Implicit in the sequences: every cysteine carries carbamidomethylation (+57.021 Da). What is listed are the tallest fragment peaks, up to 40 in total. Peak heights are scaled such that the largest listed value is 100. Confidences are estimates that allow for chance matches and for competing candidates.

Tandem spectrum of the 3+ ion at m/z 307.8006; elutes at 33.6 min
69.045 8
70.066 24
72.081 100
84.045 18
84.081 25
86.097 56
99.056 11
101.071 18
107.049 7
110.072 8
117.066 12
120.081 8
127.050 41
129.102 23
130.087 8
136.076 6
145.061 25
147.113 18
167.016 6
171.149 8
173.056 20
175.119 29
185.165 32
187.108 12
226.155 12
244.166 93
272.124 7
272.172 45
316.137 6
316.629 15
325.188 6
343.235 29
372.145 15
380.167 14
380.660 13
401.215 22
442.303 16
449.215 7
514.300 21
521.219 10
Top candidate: AGSGACQDR (prob. 0.60)
Precursor neutral mass: 920.380 Da
Explained peaks: imm. Q-NH3 at 84.05, a2 at 101.07, y1 at 175.12, y5-H2O 2+ at 316.14, y5-NH3 2+ at 316.63

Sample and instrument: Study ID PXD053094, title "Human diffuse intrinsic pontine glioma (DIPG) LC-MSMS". Sample from Homo sapiens. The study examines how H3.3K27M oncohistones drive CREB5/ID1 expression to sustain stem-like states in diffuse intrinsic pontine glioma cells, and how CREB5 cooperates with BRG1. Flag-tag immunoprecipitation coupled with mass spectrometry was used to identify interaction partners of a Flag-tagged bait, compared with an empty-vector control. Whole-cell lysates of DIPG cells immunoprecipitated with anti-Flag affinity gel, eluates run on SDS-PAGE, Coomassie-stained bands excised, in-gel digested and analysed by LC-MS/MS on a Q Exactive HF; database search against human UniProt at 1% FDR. Protease for the digest: trypsin. The spectra come from Q Exactive HF, and fragmentation was by HCD.